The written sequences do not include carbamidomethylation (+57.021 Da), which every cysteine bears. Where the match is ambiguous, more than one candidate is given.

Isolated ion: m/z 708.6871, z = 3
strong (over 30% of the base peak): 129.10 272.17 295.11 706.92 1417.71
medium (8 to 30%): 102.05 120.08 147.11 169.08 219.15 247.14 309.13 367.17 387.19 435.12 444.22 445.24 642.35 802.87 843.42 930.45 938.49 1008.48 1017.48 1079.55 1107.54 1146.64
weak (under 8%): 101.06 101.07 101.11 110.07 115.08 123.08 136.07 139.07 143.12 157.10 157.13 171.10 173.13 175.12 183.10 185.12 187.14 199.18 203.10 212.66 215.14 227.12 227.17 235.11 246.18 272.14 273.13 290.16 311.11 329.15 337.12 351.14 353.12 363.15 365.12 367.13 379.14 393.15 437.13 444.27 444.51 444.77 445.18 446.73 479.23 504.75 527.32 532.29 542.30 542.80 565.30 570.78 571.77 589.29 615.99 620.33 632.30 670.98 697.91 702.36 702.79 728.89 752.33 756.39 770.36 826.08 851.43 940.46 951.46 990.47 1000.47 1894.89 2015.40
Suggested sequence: FVTRVNM[+15.9949]SGVSSSNGVVDPR
Confidence in the match: very high
Mods: oxidation on M7; Formula: C88H146N28O31S; Calculated monoisotopic mass: 2123.0430 Da; Precursor error: -1.6 ppm; Precursor neutral mass: 2123.039 Da
Fragment assignments: imm(F) 120.08; y1 175.12; a2 219.15; b2 247.14; y2 272.17; y3 387.19; b9(2+) 504.75; b11-NH3(2+) 589.29; b12-H2O(2+) 632.30; y6 642.35; y15-H2O(2+) 752.33; y7 756.39; b15(2+) 770.36; y8 843.42; y9 930.45; b8 951.46; b9-H2O 990.47; y10-NH3 1000.47; b9 1008.48; y10 1017.48; a10 1079.55; b10 1107.54

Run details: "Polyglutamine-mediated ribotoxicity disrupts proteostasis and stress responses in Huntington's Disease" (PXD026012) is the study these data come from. Species listed for the study: Homo sapiens and Mus musculus. Recorded for this sample: method: HCD, Orbitrap MS/MS peak list (MaxQuant). The protease here was trypsin. Processing: isotope clusters collapsed and converted to charge 1; other peaks left as measured.